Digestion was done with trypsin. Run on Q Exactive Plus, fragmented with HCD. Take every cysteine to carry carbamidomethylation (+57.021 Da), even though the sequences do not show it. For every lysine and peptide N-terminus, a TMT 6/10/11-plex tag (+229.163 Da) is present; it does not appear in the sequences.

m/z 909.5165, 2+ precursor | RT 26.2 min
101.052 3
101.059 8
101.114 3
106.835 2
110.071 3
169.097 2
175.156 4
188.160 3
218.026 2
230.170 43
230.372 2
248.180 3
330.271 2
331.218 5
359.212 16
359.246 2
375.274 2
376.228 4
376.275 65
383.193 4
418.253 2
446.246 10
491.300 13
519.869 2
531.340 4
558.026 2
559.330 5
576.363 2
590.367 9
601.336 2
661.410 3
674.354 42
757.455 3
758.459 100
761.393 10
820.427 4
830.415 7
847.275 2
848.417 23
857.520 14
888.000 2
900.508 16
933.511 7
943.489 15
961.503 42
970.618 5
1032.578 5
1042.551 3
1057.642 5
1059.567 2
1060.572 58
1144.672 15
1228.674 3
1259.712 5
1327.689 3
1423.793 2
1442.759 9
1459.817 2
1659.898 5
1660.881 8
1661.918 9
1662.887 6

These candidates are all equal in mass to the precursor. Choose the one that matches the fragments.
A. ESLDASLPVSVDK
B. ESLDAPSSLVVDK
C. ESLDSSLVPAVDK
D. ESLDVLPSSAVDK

ESLDSSLVPAVDK, candidate C. The b and y ion matches total 13 for A, 12 for B, 21 for C and 13 for D.

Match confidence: 0.99
Peak assignments: 758.459: y5 | 376.275: y1 | 1060.572: b8 | 230.170: cleaved tag | 674.354: b4 | 961.503: b7 | 848.417: b6 | 900.508: p-H2O²⁺ | 359.212: b1 | 1144.672: y9 | 943.489: b7-H2O | 857.520: y6 | 491.300: y2 | 446.246: b2 | 761.393: b5 | 590.367: y3 | 1442.759: b12 | 830.415: b6-H2O | 933.511: a7 | 1259.712: y10 | 559.330: b3 | 1057.642: y8 | 1032.578: a8 | 970.618: y7 | 331.218: a1 | 531.340: a3 | 820.427: a6 | 383.193: PAVD internal | 1228.674: b10 | 661.410: y4 | 1042.551: b8-H2O | 1459.817: y12 | 169.097: PA internal | 418.253: a2 | 359.246: y1-NH3